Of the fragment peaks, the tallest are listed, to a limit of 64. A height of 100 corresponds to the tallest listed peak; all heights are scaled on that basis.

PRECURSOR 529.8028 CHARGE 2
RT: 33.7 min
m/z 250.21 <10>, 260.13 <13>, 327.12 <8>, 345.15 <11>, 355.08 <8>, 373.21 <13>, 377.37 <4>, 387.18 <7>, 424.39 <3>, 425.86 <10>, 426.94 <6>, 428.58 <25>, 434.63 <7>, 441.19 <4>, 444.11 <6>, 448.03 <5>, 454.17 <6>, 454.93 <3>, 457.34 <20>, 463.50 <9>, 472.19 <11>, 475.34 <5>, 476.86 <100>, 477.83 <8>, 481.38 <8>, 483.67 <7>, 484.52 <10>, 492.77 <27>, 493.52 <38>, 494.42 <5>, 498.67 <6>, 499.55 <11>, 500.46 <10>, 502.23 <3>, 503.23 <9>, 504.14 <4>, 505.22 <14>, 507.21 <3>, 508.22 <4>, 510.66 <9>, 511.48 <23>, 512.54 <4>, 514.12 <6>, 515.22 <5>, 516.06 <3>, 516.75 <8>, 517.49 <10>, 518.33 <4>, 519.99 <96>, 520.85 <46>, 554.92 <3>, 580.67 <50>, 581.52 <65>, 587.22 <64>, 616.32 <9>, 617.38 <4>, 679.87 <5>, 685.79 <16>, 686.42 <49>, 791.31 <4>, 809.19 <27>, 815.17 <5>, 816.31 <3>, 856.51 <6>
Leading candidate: SDGLVSIHPK[+6.0201]
P(correct): 99%
Mods: a heavy SILAC label on K10 | Formula: C40[13C]6H77N13O15 | Precursor mass error: +4.4 ppm | Share of listed intensity explained: 20% | Backbone bonds with an ion: 6 of 9 | Source protein: ATP-dependent DNA/RNA helicase DHX36 (Dhx36, Q8VHK9) | Location: 856-865 | Taxon: Mus musculus | Neutral mass: 1057.591 Da | Residues the ladder does not order: S1-D2, S6-I7, P9-K10
Marked peaks:
m/z 250.21 <10> (y(2)+), 260.13 <13> (b(3)+), 327.12 <8> (unknown), 345.15 <11> (a(4)+), 355.08 <8> (b(4)-H2O+), 373.21 <13> (b(4)+), 377.37 <4> (unknown), 387.18 <7> (y(3)+), 424.39 <3> (unknown), 425.86 <10> (unknown), 426.94 <6> (unknown), 428.58 <25> (unknown), 434.63 <7> (unknown), 441.19 <4> (unknown), 444.11 <6> (unknown), 448.03 <5> (unknown), 454.17 <6> (b(5)-H2O+), 454.93 <3> (unknown), 457.34 <20> (unknown), 463.50 <9> (unknown), 472.19 <11> (b(5)+), 475.34 <5> (unknown), 476.86 <100> (unknown), 477.83 <8> (unknown), 481.38 <8> (unknown), 483.67 <7> (unknown), 484.52 <10> (unknown), 492.77 <27> (unknown), 493.52 <38> (unknown), 494.42 <5> (unknown), 498.67 <6> (unknown), 499.55 <11> (unknown), 500.46 <10> (unknown), 502.23 <3> (unknown), 503.23 <9> (unknown), 504.14 <4> (unknown), 505.22 <14> (unknown), 507.21 <3> (unknown), 508.22 <4> (unknown), 510.66 <9> (unknown), 511.48 <23> (unknown), 512.54 <4> (unknown), 514.12 <6> (unknown), 515.22 <5> (unknown), 516.06 <3> (unknown), 516.75 <8> (unknown), 517.49 <10> (unknown), 518.33 <4> (unknown), 519.99 <96> (unknown), 520.85 <46> (unknown), 554.92 <3> (unknown), 580.67 <50> (unknown), 581.52 <65> (unknown), 587.22 <64> (y(5)+), 616.32 <9> (unknown), 617.38 <4> (unknown), 679.87 <5> (unknown), 685.79 <16> (unknown), 686.42 <49> (y(6)+), 791.31 <4> (unknown), 809.19 <27> (unknown), 815.17 <5> (unknown), 816.31 <3> (unknown), 856.51 <6> (y(8)+)

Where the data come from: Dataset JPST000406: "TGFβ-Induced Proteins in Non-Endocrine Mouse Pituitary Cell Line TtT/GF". The sample was taken from Mus musculus. Recorded for this sample: strain: TtT/GF; material: cultured cells; silac mix: vehicle (light) and SB431542 TGFβ receptor I inhibitor (heavy); fraction: fraction 14. The protein sample was treated with trypsin for digestion. The experiment used LTQ Orbitrap as its mass spectrometer. Fragment masses are of low resolution, good to about 0.5 m/z.